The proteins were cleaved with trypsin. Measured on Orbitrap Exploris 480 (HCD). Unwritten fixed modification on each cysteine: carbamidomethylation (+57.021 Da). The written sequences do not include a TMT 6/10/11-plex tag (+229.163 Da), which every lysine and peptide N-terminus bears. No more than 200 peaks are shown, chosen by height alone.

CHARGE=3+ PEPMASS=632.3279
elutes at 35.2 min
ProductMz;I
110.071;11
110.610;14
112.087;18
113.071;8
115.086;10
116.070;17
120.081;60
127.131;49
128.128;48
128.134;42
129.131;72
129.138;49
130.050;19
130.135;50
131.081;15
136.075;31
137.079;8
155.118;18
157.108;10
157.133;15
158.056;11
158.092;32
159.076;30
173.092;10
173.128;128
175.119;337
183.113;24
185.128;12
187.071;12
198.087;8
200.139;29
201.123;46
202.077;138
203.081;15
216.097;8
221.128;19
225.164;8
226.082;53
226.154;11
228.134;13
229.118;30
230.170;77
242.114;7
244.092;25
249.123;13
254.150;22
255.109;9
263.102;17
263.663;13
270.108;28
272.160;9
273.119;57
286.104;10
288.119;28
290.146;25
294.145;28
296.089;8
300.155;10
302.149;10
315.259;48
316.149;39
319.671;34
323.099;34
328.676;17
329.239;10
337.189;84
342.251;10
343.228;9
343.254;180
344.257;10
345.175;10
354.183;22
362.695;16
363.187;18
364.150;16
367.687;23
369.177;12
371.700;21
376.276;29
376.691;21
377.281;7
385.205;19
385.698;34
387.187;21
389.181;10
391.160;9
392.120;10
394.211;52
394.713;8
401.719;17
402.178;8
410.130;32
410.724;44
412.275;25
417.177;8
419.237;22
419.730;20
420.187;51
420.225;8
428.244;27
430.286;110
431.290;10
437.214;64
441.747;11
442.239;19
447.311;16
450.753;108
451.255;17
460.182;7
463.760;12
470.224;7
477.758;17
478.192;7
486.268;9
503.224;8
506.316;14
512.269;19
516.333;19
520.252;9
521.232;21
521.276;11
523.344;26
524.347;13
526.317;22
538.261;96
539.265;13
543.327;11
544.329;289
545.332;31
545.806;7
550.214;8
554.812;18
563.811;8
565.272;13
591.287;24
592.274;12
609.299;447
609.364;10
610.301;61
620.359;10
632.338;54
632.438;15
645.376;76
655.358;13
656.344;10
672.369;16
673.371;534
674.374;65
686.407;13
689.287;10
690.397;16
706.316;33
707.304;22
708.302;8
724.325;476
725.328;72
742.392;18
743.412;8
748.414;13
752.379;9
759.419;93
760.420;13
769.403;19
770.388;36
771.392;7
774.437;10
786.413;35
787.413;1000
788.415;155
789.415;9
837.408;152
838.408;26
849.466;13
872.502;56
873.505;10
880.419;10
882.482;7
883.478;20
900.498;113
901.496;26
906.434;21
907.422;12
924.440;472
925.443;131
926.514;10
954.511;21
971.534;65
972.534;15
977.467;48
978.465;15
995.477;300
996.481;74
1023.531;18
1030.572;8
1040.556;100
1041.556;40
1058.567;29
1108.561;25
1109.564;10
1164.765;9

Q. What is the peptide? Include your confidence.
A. ISNENLASIDATFDR
Confidence: 0.99
Lower-ranked matches: none found

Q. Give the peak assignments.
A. 112.087 immonium R-NH3, 120.081 immonium F, 127.131 tag reporter, 128.128 tag reporter, 128.134 tag reporter, 129.131 tag reporter, 129.138 tag reporter, 130.135 tag reporter, 131.081 int. AS-CO, 157.108 y1-H2O, 157.133 int. LA-CO, 158.092 y1-NH3, 159.076 int. AS, 173.092 int. AT, 173.128 int. SI-CO, 175.119 y1, 183.113 int. SI-H2O, 185.128 int. LA, 187.071 int. DA, 200.139 int. NL-CO, 201.123 int. SI, 216.097 int. NE-CO, 221.128 int. TF-CO, 226.082 int. NE-H2O, 228.134 int. NL, 229.118 int. ID, 230.170 tag ion, 244.092 int. NE, 249.123 int. TF, 254.150 int. LAS-H2O, 263.102 int. FD, 270.108 int. DAT-H2O, 272.160 int. LAS, 273.119 y2-NH3, 288.119 int. DAT, 290.146 y2, 300.155 int. IDA, 315.259 a1, 316.149 int. SID, 343.254 b1, 344.257 b1 iso1, 364.150 int. TFD, 387.187 int. ASID, 412.275 b2-H2O, 420.187 y3-NH3, 430.286 b2, 431.290 b2 iso1, 437.214 y3, 516.333 a3, 520.252 y4-H2O, 521.232 y4-NH3, 526.317 b3-H2O, 538.261 y4, 539.265 y4 iso1, 544.329 b3, 545.332 b3 iso1, 591.287 y5-H2O, 592.274 y5-NH3, 609.299 y5, 610.301 y5 iso1, 645.376 a4, 655.358 b4-H2O, 656.344 b4-NH3, 673.371 b4, 674.374 b4 iso1, 706.316 y6-H2O, 707.304 y6-NH3, 708.302 y6-NH3 iso1, 724.325 y6, 725.328 y6 iso1, 759.419 a5, 760.420 a5 iso1, 769.403 b5-H2O, 770.388 b5-NH3, 771.392 b5-NH3 iso1, 787.413 b5, 788.415 b5 iso1, 789.415 b5 iso2, 837.408 y7, 838.408 y7 iso1, 872.502 a6, 873.505 a6 iso1, 882.482 b6-H2O, 883.478 b6-NH3, 900.498 b6, 901.496 b6 iso1, 906.434 y8-H2O, 907.422 y8-NH3, 924.440 y8, 925.443 y8 iso1, 954.511 b7-NH3, 971.534 b7, 972.534 b7 iso1, 977.467 y9-H2O, 978.465 y9-H2O iso1, 995.477 y9, 996.481 y9 iso1, 1030.572 a8, 1040.556 b8-H2O, 1041.556 b8-H2O iso1, 1058.567 b8, 1108.561 y10, 1109.564 y10 iso1

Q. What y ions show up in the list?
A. y1, y2, y3, y4, y5, y6, y7, y8, y9 and y10.

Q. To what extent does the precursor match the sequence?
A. Using the theoretical m/z of 632.3284, one obtains an error of -0.9 ppm.